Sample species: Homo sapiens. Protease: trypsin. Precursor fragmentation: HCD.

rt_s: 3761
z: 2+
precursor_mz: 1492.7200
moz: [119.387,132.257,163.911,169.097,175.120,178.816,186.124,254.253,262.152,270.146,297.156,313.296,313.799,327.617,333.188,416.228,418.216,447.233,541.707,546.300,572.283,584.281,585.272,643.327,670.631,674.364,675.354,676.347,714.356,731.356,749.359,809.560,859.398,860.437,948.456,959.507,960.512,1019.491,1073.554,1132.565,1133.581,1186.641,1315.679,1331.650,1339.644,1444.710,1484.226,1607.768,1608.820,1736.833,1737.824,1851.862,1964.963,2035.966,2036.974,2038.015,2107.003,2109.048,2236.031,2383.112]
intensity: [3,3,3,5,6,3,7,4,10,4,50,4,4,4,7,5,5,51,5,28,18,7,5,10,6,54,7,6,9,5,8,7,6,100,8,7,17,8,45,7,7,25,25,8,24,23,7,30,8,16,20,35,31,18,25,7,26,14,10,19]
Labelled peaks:
  175.120 y1 +R
  262.152 y2 +S
  333.188 y3 +A
  447.233 y4 +N
  546.300 y5 +V
  674.364 y6 +Q
  860.437 y7 +W
  959.507 y8 +V
  1073.554 y9 +N
  1186.641 y10 +L
  1315.679 y11 +E
  1444.710 y12 +E
  1607.768 y13 +Y
  1736.833 y14 +E
  1851.862 y15 +D
  1964.963 y16 +L
  2035.966 y17 +A
  2107.003 y18 +A
  1339.644 y23^2
  749.359 b7
  948.456 b9 +QA
  1019.491 b10 +A
  1132.565 b11 +L
  584.281 b6-H2O
  585.272 b6-NH3
  731.356 b7-H2O
  859.398 b8-H2O
  169.097 PA internal
  270.146 TPA internal
  297.156 PAQ internal
  572.283 PAQFQ internal
  960.512 y8 isotope
  1737.824 y14 isotope
  2036.974 y17 isotope
Call: GFTPAQFQAALDEYEELNVWQVNASR selected as M+1
Probability correct: 90%
Elemental formula: C134H195N35O43; Monoisotopic mass: 2982.4148 Da; Bonds covered: 20 of 25; Protein: DNA replication licensing factor MCM7 (MCM7, P33993); Residues: 688-713; Taxon: Homo sapiens; Residues the ladder does not order: G1-T3, P4-F7